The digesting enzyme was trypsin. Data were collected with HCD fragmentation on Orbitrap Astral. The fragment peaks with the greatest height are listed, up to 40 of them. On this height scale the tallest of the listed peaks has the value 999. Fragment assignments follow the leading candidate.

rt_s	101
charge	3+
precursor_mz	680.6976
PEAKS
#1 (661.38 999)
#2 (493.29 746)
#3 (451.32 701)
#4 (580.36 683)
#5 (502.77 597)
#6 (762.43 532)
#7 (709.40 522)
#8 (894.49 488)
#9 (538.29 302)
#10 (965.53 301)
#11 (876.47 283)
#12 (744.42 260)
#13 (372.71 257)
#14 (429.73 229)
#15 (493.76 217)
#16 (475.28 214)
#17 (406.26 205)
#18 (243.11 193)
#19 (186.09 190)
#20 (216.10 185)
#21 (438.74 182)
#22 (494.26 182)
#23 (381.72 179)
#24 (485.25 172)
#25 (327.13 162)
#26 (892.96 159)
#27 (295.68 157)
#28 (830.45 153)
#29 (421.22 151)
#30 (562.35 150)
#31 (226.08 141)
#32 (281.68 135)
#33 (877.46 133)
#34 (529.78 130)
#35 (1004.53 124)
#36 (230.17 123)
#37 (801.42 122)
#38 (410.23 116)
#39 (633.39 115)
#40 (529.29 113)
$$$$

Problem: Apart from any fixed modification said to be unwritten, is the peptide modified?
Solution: Yes, it is modified: a TMTpro tag on the N-terminus and a TMTpro tag on K14.

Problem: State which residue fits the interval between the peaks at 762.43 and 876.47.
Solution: For a gap of 114.04, the match is asparagine (N), with residue mass 114.04.

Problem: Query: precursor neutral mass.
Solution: In daltons, 2039.071, from (m/z − 1.00728) × 3.

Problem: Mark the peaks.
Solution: 451.32 [y(1)] | 580.36 [y(2)] | 709.40 [y(3)] | 894.49 [y(5)] | 965.53 [y(6)] | 406.26 [b(1)] | 493.29 [b(2)] | 661.38 [b(4)] | 762.43 [b(5)] | 876.47 [b(6)] | 1004.53 [b(7)] | 281.68 [y(2)-H2O²⁺] | 410.23 [y(4)-H2O²⁺] | 877.46 [y(5)-NH3] | 438.74 [y(5)-H2O²⁺] | 475.28 [b(2)-H2O] | 744.42 [b(5)-H2O] | 562.35 [a(3)] | 633.39 [a(4)] | 186.09 [int. GQ] | 216.10 [int. TN] | 243.11 [int. NQ]

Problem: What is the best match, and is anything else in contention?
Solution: {"[TMTpro]-TSPATNQAAGQEEK[TMTpro]": 0.99}

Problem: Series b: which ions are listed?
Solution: b1, b2, b4, b5, b6 and b7.